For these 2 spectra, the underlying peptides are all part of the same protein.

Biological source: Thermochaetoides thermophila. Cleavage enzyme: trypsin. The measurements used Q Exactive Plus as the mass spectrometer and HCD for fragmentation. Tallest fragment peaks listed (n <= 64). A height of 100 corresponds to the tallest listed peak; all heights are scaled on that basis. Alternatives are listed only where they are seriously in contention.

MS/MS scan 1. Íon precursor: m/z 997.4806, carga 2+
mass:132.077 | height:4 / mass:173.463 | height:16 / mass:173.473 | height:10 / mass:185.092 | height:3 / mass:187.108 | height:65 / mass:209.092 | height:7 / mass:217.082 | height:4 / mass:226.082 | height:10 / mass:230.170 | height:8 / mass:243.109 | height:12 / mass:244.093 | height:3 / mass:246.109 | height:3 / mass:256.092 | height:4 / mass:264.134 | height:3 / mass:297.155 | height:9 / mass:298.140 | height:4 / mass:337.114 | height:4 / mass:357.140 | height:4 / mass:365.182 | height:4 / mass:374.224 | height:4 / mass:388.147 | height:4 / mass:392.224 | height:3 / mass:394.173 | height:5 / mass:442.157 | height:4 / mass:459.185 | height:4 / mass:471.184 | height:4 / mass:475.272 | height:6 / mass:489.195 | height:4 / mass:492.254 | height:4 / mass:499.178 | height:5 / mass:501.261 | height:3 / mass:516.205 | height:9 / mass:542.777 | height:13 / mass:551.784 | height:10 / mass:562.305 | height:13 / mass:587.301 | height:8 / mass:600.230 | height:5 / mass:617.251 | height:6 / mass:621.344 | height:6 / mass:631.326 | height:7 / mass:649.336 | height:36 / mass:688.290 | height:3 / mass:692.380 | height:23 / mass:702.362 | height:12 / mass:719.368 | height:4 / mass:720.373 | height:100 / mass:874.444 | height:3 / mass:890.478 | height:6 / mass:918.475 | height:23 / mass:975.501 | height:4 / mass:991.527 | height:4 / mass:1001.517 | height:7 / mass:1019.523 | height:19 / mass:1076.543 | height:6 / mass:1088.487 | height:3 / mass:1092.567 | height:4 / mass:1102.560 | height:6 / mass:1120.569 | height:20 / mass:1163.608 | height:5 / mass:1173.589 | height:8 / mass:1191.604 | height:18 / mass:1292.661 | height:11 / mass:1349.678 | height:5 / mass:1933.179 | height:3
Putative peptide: (tmt)-GSTSSAPTTTATGSENQPA
Confidence: 0.99
Other contenders: -
Peaks accounted for: 187.108 y2; 217.082 SE internal; 226.082 EN-H2O internal; 230.170 tag ion; 243.109 NQ internal; 244.093 EN internal; 246.109 SSA internal; 297.155 y3-H2O; 298.140 y3-NH3; 374.224 b2; 388.147 GSEN internal; 459.185 SENQ internal; 475.272 b3; 562.305 b4; 621.344 a5; 631.326 b5-H2O; 649.336 b5; 692.380 a6; 702.362 b6-H2O; 720.373 b6; 890.478 a8; 918.475 b8; 991.527 a9; 1001.517 b9-H2O; 1019.523 b9; 1102.560 b10-H2O; 1120.569 b10; 1163.608 a11; 1173.589 b11-H2O; 1191.604 b11; 1292.661 b12; 1349.678 b13

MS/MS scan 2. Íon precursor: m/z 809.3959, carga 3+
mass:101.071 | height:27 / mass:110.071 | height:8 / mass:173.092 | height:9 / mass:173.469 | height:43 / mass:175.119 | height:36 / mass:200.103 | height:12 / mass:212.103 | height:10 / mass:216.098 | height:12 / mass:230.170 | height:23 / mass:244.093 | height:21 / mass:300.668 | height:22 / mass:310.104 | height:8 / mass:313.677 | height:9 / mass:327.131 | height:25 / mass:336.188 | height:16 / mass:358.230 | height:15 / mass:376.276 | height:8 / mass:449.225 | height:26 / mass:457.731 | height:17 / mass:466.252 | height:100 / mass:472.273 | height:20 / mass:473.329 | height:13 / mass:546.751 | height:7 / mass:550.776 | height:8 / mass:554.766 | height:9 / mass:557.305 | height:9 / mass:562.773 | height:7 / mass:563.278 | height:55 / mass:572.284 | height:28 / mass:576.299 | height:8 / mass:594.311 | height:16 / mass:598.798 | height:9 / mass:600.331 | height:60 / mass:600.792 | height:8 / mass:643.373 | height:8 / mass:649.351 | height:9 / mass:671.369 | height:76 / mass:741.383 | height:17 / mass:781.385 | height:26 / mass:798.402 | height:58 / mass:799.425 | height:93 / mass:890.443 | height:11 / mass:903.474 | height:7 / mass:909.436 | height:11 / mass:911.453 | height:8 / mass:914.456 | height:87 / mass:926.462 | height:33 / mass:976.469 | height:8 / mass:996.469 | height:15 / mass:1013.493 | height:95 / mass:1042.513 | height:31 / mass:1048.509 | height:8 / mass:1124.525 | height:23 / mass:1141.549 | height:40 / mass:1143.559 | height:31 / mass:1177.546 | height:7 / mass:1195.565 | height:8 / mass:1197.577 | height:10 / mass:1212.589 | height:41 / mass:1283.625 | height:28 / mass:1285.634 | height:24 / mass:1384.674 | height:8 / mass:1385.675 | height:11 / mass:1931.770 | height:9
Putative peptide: (tmt)-QNQAQDQTAAQSQGFQPGHR
Confidence: 0.99
Other contenders: -
Peaks accounted for: 101.071 imm(Q); 110.071 imm(H); 173.092 TA internal; 175.119 y1; 200.103 QA internal; 216.098 QS internal; 230.170 tag ion; 244.093 QD internal; 358.230 b1; 449.225 y4-NH3; 466.252 y4; 472.273 b2; 594.311 y5; 600.331 b3; 643.373 a4; 671.369 b4; 741.383 y6; 798.402 y7; 799.425 b5; 909.436 y8-NH3; 914.456 b6; 926.462 y8; 996.469 y9-NH3; 1013.493 y9; 1042.513 b7; 1124.525 y10-NH3; 1141.549 y10; 1143.559 b8; 1195.565 y11-NH3; 1197.577 b9-NH3; 1212.589 y11; 1283.625 y12; 1285.634 b10; 1384.674 y13; 1385.675 y13 isotope

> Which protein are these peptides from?
RNB domain-containing protein (CTHT_0027950, G0S7F4, Chaetomium thermophilum).

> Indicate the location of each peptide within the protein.
GSTSSAPTTTATGSENQPA (219-237), QNQAQDQTAAQSQGFQPGHR (296-315).

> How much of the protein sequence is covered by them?
Coverage: 39 of 1348 residues, 3%.